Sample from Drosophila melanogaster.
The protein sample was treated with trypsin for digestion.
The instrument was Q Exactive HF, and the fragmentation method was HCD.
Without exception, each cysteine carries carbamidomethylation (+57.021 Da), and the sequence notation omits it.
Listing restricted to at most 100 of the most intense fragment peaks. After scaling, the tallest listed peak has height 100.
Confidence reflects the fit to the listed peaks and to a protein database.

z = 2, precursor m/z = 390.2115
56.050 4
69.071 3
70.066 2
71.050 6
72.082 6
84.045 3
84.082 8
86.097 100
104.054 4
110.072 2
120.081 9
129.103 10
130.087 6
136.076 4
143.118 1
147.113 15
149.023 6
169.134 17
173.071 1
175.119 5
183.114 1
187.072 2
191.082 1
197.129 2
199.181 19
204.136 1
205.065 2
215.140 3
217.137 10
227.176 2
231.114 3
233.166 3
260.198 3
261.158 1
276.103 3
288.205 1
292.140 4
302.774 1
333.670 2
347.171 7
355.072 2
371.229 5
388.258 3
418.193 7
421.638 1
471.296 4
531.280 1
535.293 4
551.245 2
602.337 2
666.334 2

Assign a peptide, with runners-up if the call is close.
LMM[Oxidation]GALK
Certainty: firm, 98%

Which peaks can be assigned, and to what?
84.082 imm K-17, 86.097 imm L/I, 104.054 imm M, 129.103 y1-18, 130.087 y1-17, 147.113 y1, 205.065 internal M[Oxidation]G, 217.137 a2, 260.198 y2, 276.103 internal M[Oxidation]GA, 333.670 y6^2, 371.229 y4-17, 388.258 y4, 471.296 y5-64, 535.293 y5, 602.337 y6-64, 666.334 y6

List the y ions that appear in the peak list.
y1, y2, y4, y5 and y6.